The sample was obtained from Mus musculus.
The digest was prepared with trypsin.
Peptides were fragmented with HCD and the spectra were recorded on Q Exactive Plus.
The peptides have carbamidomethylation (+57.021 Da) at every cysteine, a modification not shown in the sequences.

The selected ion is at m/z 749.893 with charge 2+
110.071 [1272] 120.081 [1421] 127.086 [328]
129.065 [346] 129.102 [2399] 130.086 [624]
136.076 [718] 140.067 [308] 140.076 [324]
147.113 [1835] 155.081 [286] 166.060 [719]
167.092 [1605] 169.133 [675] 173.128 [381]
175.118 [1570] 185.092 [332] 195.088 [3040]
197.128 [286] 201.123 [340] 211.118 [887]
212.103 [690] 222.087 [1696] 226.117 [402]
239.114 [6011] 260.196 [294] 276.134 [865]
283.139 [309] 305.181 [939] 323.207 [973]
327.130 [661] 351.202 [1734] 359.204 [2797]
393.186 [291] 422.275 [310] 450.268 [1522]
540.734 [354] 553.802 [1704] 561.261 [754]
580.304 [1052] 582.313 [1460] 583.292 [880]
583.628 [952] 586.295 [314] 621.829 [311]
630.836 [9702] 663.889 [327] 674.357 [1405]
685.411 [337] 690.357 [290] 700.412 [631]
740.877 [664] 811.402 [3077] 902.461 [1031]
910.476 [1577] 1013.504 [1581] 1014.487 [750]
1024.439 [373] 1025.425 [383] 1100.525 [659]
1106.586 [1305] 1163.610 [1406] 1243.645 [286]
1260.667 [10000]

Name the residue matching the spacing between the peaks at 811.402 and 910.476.
gap=99.074; residue=valine (V); residue mass=99.068

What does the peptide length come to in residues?
Residue count: 14.

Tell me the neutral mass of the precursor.
Using (m/z − 1.00728) × 2, the mass is 1497.771 Da.

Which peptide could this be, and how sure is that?
THPGPVVHLSDSPR [0.99]

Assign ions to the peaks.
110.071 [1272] [imm(H)] 120.081 [1421] [n/a] 127.086 [328] [internal-PG-CO]
129.065 [346] [n/a] 129.102 [2399] [n/a] 130.086 [624] [n/a]
136.076 [718] [n/a] 140.067 [308] [n/a] 140.076 [324] [n/a]
147.113 [1835] [n/a] 155.081 [286] [internal-PG] 166.060 [719] [n/a]
167.092 [1605] [n/a] 169.133 [675] [internal-PV-CO] 173.128 [381] [internal-LS-CO]
175.118 [1570] [y1] 185.092 [332] [internal-SP] 195.088 [3040] [n/a]
197.128 [286] [internal-PV] 201.123 [340] [internal-LS] 211.118 [887] [a2]
212.103 [690] [n/a] 222.087 [1696] [n/a] 226.117 [402] [n/a]
239.114 [6011] [b2] 260.196 [294] [n/a] 276.134 [865] [n/a]
283.139 [309] [n/a] 305.181 [939] [n/a] 323.207 [973] [n/a]
327.130 [661] [n/a] 351.202 [1734] [internal-PGPV] 359.204 [2797] [y3]
393.186 [291] [b4] 422.275 [310] [n/a] 450.268 [1522] [internal-PGPVV]
540.734 [354] [n/a] 553.802 [1704] [y10 2+] 561.261 [754] [y5]
580.304 [1052] [n/a] 582.313 [1460] [y11 2+] 583.292 [880] [n/a]
583.628 [952] [n/a] 586.295 [314] [n/a] 621.829 [311] [y12-H2O 2+]
630.836 [9702] [y12 2+] 663.889 [327] [n/a] 674.357 [1405] [y6]
685.411 [337] [n/a] 690.357 [290] [y13-H2O 2+] 700.412 [631] [n/a]
740.877 [664] [prec-H2O 2+] 811.402 [3077] [y7] 902.461 [1031] [n/a]
910.476 [1577] [y8] 1013.504 [1581] [n/a] 1014.487 [750] [n/a]
1024.439 [373] [n/a] 1025.425 [383] [n/a] 1100.525 [659] [n/a]
1106.586 [1305] [y10] 1163.610 [1406] [y11] 1243.645 [286] [y12-NH3]
1260.667 [10000] [y12]